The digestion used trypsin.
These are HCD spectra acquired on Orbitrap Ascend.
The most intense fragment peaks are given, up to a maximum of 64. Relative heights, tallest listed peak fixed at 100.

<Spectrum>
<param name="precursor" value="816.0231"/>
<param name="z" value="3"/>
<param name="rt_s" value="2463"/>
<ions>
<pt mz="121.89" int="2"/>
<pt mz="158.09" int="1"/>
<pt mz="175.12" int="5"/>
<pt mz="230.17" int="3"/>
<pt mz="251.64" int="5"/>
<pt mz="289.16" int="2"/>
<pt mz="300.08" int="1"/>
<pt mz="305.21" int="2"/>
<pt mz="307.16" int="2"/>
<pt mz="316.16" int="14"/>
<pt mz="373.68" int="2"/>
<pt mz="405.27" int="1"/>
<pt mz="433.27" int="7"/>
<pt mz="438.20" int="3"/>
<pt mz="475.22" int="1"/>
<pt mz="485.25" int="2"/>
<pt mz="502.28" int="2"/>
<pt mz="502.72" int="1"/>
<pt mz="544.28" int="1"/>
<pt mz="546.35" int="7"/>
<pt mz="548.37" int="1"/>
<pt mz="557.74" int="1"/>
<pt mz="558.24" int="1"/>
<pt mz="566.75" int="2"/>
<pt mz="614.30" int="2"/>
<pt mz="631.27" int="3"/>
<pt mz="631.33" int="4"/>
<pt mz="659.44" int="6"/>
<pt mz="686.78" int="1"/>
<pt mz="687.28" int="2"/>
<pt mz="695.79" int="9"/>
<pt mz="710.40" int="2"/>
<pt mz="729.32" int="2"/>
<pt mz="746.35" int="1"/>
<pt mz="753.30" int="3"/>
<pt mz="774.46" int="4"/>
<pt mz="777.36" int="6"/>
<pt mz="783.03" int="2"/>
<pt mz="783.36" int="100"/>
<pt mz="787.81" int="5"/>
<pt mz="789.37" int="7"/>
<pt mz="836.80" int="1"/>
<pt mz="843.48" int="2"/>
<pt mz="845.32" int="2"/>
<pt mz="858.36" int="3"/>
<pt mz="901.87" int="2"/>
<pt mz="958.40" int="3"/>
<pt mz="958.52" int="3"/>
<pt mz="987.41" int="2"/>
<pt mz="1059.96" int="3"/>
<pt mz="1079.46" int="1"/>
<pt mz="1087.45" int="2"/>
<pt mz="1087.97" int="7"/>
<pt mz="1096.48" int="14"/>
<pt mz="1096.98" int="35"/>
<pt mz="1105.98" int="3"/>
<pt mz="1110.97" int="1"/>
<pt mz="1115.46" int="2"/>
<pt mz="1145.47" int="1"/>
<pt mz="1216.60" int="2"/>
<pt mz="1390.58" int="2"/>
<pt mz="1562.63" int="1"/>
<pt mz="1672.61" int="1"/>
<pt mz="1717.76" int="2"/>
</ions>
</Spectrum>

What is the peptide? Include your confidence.
(+304.21)-QLLDS(+79.97)DEEQEEDEGRNR
Est. probability: 99%

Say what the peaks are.
  175.12 y(1)
  289.16 y(2)
  502.28 y(4)
  251.64 y(4) 2+
  631.33 y(5)
  316.16 y(5) 2+
  746.35 y(6)
  373.68 y(6) 2+
  438.20 y(7) 2+
  502.72 y(8) 2+
  566.75 y(9) 2+
  631.27 y(10) 2+
  1390.58 y(11)
  695.79 y(11) 2+
  753.30 y(12) 2+
  836.80 y(13) 2+
  433.27 b(1)
  546.35 b(2)
  659.44 b(3)
  774.46 b(4)
  1079.46 b(15) 2+
  158.09 y(1)-NH3
  485.25 y(4)-NH3
  614.30 y(5)-NH3
  307.16 y(5)-H2O 2+
  729.32 y(6)-NH3
  858.36 y(7)-NH3
  987.41 y(8)-NH3
  1115.46 y(9)-NH3
  557.74 y(9)-H2O 2+
  558.24 y(9)-NH3 2+
  686.78 y(11)-H2O 2+
  687.28 y(11)-NH3 2+
  787.81 y(13)-H3PO4 2+
  845.32 y(14)-H3PO4 2+
  901.87 y(15)-H3PO4 2+
  958.40 y(16)-H3PO4 2+
  843.48 b(5)-H3PO4
  958.52 b(6)-H3PO4
  1216.60 b(8)-H3PO4
  1717.76 b(12)-H3PO4
  405.27 a(1)
  783.36 precursor-H3PO4 3+
  305.21 intact tag

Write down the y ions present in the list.
y1, y2, y4, y5, y6, y7, y8, y9, y10, y11, y12 and y13.